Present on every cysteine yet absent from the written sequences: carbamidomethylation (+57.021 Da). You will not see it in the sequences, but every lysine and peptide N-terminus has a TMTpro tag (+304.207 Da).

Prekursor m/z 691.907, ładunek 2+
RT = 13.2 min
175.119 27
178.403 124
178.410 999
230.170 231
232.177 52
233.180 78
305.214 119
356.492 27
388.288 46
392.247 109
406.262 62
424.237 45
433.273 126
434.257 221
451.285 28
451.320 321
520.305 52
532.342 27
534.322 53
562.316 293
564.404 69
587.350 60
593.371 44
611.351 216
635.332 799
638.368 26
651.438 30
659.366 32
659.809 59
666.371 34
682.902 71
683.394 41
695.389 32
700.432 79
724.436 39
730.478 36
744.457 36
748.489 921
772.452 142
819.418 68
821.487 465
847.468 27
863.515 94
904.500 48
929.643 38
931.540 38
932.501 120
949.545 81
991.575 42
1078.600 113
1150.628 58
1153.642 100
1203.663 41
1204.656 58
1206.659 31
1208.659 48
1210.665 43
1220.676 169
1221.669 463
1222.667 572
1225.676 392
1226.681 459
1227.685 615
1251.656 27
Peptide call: SQDPSLK
P(correct): 90%
Runners-up: none close
Modifications: only the fixed ones
Chemical formula: C48[13C]14H105N11[15N]4O19
Calculated monoisotopic mass: 1381.8062 Da
Share of listed intensity explained: 29%
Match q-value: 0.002
Protein match: Apoptosis-stimulating of p53 protein 2 (TP53BP2, Q13625)
Organism: Homo sapiens
Neutral mass: 1381.799 Da
Order not shown by the fragments: none
What each peak is:
whole tag	305.214
b1	392.247
y1	451.320
b2	520.305
y2	564.404
b3	635.332
y3	651.438
precursor-18^2+	682.902
precursor-17^2+	683.394
y4-18	730.478
y4	748.489
b5	819.418
y5	863.515
a6	904.500
b6	932.501
y6	991.575

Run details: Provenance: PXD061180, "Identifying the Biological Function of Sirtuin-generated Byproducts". Species sampled: Homo sapiens. Conditions of this sample: strain: HCT116; material: cell lysate; extract: soluble fraction after 48-58 °C heat gradient; multiplexed treatments: water control, O-acetyl-ADP-ribose, ADP-ribose, nicotinamide, NAD, AMP (1 mM each). The peptides come from proteins digested with trypsin. Instrument: Orbitrap Fusion Lumos; fragmentation: HCD.